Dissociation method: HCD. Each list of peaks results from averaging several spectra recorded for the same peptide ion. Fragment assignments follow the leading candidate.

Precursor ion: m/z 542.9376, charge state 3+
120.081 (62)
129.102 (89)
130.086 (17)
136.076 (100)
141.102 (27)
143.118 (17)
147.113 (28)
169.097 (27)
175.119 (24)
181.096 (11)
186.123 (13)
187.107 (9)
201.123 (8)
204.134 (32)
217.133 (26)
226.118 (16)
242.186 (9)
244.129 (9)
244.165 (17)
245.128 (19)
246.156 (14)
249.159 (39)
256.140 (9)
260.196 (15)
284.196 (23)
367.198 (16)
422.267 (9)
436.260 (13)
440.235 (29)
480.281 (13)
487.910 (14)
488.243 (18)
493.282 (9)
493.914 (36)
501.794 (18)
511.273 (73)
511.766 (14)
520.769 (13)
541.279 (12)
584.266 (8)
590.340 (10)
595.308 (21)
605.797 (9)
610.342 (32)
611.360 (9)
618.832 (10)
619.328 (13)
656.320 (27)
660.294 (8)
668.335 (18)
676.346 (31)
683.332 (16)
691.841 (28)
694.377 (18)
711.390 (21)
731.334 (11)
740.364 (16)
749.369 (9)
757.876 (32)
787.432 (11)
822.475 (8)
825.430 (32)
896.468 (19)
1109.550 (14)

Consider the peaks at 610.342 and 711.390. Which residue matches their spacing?
Difference 101.048, in line with threonine (T) (residue mass 101.048).

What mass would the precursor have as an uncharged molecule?
With 1.00728 as the proton mass, (m/z − 1.00728) × 3 = 1625.791 Da.

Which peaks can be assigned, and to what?
y1 (175.12), y2 (246.16), y3 (440.24), y4 (511.27), y4(2+) (256.14), y5 (610.34), y6 (711.39), y7 (825.43), y8 (896.47), y10(2+) (541.28), y11(2+) (605.80), y12(2+) (656.32), y13(2+) (691.84), y14(2+) (740.36), y14(3+) (493.91), b2 (245.13), b6 (660.29), b7 (731.33), y13-17(2+) (683.33), a2 (217.13), int(PATENA) (584.27), imm. F (120.08)

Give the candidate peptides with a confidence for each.
1) FPATENAANTVAH(cam)AR | 99%